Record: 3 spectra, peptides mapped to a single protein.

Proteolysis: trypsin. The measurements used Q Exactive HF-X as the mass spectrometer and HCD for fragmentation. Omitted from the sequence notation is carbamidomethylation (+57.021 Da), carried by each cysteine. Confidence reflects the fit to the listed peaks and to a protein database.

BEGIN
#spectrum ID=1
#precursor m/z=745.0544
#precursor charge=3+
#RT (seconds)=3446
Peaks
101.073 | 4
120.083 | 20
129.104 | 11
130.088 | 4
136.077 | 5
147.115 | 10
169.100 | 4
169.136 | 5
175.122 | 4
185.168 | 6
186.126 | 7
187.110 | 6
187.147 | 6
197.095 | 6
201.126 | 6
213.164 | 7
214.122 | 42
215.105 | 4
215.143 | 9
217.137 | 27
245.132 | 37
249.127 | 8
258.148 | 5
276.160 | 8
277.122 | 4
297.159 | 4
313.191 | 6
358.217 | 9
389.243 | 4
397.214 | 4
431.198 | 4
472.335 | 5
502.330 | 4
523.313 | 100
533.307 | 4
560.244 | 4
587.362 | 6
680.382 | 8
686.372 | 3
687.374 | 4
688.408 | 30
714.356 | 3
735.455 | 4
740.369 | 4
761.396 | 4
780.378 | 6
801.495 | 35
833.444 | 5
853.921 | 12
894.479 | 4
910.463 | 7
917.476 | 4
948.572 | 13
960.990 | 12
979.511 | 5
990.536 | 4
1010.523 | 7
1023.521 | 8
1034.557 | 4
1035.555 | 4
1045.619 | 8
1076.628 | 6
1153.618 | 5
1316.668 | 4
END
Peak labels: [(214.122, "b2"), (120.083, "imm F"), (960.990, "y15(2+)"), (853.921, "y13(2+)"), (129.104, "y1-18"), (147.115, "y1"), (276.160, "y2"), (186.126, "a2"), (910.463, "y14(2+)"), (1010.523, "y16(2+)"), (780.378, "y12(2+)"), (313.191, "b3"), (197.095, "b2-17"), (1153.618, "y9"), (258.148, "y2-18"), (979.511, "b16(2+)"), (136.077, "imm Y"), (101.073, "imm Q"), (389.243, "y3"), (502.330, "y4"), (1316.668, "y10"), (130.088, "y1-17"), (990.536, "y8"), (917.476, "b8"), (397.214, "b4-17"), (714.356, "y11-17(2+)")]
Candidate sequences:
* VNVTLFDQYYNMKDIIEK [0.99]

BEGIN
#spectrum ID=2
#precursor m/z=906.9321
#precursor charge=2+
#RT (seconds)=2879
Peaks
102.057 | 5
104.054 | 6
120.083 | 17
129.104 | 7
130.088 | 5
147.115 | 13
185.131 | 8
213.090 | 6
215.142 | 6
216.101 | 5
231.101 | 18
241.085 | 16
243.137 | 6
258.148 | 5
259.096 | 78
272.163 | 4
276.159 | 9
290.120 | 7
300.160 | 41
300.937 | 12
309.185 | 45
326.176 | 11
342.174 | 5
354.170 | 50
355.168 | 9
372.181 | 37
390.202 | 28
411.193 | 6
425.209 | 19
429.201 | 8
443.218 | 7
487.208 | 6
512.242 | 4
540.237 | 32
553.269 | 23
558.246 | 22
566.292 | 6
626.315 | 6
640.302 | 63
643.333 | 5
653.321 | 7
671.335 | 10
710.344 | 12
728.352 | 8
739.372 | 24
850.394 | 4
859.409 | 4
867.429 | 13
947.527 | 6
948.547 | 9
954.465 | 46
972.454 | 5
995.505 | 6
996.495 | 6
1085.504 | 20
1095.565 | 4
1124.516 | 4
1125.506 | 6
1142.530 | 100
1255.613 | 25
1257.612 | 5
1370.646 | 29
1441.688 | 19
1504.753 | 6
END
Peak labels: [(1142.530, "y10"), (259.096, "b2"), (640.302, "y5"), (354.170, "b3-18"), (954.465, "y8"), (300.160, "LAD internal"), (372.181, "b3"), (540.237, "b5-18"), (1370.646, "y12"), (390.202, "y3"), (1255.613, "y11"), (739.372, "y6"), (553.269, "y4"), (558.246, "b5"), (1085.504, "y9"), (1441.688, "y13"), (425.209, "b4-18"), (231.101, "a2"), (241.085, "b2-18"), (867.429, "y7"), (147.115, "y1"), (710.344, "b7-18"), (671.335, "b6"), (276.159, "y2"), (429.201, "ELAD internal"), (728.352, "b7"), (185.131, "LA internal"), (129.104, "y1-18"), (653.321, "b6-18"), (443.218, "b4"), (243.137, "EL internal"), (215.142, "EL-28 internal"), (104.054, "imm M"), (1125.506, "y10-17"), (258.148, "y2-18"), (130.088, "y1-17"), (216.101, "SQ internal"), (102.057, "a1"), (859.409, "b8"), (1124.516, "y10-18"), (850.394, "y7-17")]
Candidate sequences:
* EELADLGMSQVSYNEK [0.99]

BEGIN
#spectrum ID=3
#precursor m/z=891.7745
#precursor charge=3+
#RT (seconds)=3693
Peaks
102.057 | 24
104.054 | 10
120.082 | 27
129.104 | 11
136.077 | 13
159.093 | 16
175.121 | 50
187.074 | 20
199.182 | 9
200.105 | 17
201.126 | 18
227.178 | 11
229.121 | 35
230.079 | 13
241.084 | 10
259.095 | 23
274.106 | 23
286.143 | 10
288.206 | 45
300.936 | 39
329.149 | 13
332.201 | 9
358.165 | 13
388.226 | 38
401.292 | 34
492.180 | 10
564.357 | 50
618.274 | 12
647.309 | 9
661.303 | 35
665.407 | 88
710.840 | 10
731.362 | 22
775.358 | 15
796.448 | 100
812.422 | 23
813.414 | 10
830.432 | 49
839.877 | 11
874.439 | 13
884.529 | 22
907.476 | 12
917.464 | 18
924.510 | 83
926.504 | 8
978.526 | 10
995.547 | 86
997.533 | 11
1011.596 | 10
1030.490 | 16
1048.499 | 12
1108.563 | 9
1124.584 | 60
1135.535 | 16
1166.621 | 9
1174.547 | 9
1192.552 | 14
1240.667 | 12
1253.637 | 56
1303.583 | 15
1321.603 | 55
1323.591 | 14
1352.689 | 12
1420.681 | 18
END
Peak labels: [(796.448, "y6"), (665.407, "y5"), (995.547, "y8"), (924.510, "y7"), (1124.584, "y9"), (1253.637, "y10"), (1321.603, "b12"), (564.357, "y4"), (175.121, "y1"), (830.432, "b7"), (288.206, "y2"), (661.303, "b12(2+)"), (229.121, "EV internal"), (401.292, "y3"), (120.082, "imm F"), (102.057, "a1"), (274.106, "SGE internal"), (259.095, "EE internal"), (812.422, "b7-18"), (731.362, "b6"), (187.074, "b2"), (917.464, "b8"), (1420.681, "b13"), (201.126, "EV-28 internal"), (200.105, "AQ internal"), (1030.490, "b9-18"), (1135.535, "b10"), (1303.583, "b12-18"), (775.358, "b14(2+)"), (1192.552, "b11"), (358.165, "EVE internal"), (329.149, "EAQ internal"), (136.077, "imm Y"), (1352.689, "y11"), (1048.499, "b9"), (907.476, "y7-17"), (618.274, "b5"), (227.178, "II internal"), (839.877, "b15(2+)"), (104.054, "imm M"), (710.840, "b13(2+)"), (813.414, "y14(2+)"), (241.084, "EE-18 internal"), (978.526, "y8-17"), (286.143, "GEV internal"), (1174.547, "b11-18"), (199.182, "II-28 internal")]
Candidate sequences:
* EGFFHLVSMSGEVEEAQMTYIIR [0.99]

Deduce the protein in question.
Peptidase T (pepT, A0AAW9K0S3, Carnobacterium maltaromaticum).

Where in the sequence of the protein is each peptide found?
EELADLGMSQVSYNEK (41-56), EGFFHLVSMSGEVEEAQMTYIIR (261-283), VNVTLFDQYYNMKDIIEK (313-330).

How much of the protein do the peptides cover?
A total of 57 of 409 residues (14%).